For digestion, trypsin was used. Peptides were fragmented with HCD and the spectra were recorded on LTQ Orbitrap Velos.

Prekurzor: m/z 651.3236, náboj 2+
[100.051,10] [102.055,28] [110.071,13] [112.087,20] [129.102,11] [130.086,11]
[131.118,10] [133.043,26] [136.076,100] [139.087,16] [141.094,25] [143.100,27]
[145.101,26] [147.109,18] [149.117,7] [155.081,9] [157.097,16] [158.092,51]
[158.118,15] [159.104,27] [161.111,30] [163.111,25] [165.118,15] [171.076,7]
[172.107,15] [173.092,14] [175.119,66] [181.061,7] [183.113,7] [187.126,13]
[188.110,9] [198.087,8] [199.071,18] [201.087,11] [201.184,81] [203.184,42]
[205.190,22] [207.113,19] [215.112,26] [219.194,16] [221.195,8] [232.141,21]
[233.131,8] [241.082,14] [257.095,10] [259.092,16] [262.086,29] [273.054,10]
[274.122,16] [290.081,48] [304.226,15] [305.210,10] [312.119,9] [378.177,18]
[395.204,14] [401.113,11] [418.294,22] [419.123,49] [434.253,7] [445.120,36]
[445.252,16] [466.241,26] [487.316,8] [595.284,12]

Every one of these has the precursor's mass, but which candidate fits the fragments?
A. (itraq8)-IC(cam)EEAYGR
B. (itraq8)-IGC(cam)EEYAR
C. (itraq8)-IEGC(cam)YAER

Answer: A
b and y ions with a match: 6 for A, 2 for B and 2 for C.

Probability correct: 99%
Explained peaks:
175.12,y1+ +R
232.14,y2+ +G
395.20,y3+ +Y
466.24,y4+ +A
595.28,y5+ +E
418.29,b1+ +(itraq8)-I
158.09,y1-NH3+
215.11,y2-NH3+
378.18,y3-NH3+
401.11,internal C(cam)EE-H2O
419.12,internal C(cam)EE
102.06,immonium E
112.09,immonium R-NH3
133.04,immonium C(cam)
136.08,immonium Y
305.21,tag ion